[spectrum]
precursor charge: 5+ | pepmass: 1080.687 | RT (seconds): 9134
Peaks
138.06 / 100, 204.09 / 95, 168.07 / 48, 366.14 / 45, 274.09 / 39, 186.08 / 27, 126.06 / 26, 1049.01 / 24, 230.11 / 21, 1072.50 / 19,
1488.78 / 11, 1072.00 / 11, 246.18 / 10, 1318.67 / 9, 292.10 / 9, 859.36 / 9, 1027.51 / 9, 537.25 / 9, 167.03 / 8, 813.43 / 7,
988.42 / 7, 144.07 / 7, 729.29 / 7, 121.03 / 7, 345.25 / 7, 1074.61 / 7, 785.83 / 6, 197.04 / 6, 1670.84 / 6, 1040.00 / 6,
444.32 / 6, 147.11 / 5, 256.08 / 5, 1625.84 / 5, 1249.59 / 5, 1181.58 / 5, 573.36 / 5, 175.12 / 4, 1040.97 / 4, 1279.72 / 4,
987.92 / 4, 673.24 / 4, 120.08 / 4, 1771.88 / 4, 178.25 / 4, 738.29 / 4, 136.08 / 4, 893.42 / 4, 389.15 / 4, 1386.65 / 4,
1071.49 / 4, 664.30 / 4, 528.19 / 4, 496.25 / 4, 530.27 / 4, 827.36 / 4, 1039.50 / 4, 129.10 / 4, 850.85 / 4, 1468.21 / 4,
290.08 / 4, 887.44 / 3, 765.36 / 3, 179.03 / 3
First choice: unassigned

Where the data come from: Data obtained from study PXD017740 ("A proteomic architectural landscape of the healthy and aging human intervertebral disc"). The biological material was derived from Homo sapiens. Experimental condition: material: intervertebral disc; extract: 4M guanidine hydrochloride extract, tryptic peptides; fraction: high pH reversed-phase fraction 2. Digestion enzyme: trypsin. Mass spectrometer Orbitrap Fusion Lumos, fragmentation HCD.